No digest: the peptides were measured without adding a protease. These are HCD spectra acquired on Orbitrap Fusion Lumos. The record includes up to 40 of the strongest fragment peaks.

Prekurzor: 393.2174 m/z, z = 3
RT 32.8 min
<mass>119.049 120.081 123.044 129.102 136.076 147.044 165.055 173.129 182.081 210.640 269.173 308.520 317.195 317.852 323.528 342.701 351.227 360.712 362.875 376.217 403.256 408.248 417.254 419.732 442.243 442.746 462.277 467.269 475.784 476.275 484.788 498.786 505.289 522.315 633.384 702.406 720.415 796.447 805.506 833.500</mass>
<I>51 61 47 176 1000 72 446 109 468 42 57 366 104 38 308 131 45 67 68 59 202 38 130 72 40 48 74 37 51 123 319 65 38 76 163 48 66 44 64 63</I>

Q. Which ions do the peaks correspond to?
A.
y1 182.081
b4 505.289
b5 633.384
b5++ 317.195
b6 720.415
b6++ 360.712
b7 833.500
b7++ 417.254
b8++ 498.786
b6-H2O 702.406
b7-H2O++ 408.248
a7 805.506
Y immonium 136.076

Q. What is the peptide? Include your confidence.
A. RKYGKSLYY - near certain, 99%